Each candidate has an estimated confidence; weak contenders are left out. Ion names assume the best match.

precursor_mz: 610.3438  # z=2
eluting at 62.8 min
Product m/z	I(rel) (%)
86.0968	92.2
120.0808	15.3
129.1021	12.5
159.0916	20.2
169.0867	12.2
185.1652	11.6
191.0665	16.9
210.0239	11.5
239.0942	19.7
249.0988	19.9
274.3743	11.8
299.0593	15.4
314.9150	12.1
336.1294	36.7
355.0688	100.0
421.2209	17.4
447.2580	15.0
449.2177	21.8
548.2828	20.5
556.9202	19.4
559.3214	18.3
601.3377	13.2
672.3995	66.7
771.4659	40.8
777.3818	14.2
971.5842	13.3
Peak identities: 86.0968 L/I immonium | 249.0988 b2 | 336.1294 b3 | 421.2209 a4 | 449.2177 b4 | 548.2828 b5 | 559.3214 y5 | 601.3377 precursor-H2O²⁺ | 672.3995 y6 | 771.4659 y7 | 971.5842 y9
Peptide: [-17.0265]-QHSLVLLDVGR (prob. 99%)
Modifications: cyclisation to pyroglutamate on the N-terminus
Share of listed intensity explained: 54%
Source protein: Obscurin (Obscn, A2AAJ9)
Neutral mass: 1218.673 Da
Residues the ladder does not order: Q1-H2, L7-R11

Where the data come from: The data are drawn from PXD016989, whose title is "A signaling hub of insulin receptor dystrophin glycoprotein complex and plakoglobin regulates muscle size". This one is from Mus musculus. Anion exchange (Resource Q) peak fraction of mouse muscle plakoglobin complexes; SDS-PAGE, in-gel reduction, carbamidomethylation, trypsin digestion; C18 reverse-phase nanoLC, Q Exactive Plus, positive mode, top-10 HCD. Digest: trypsin. How were the ions fragmented? By HCD.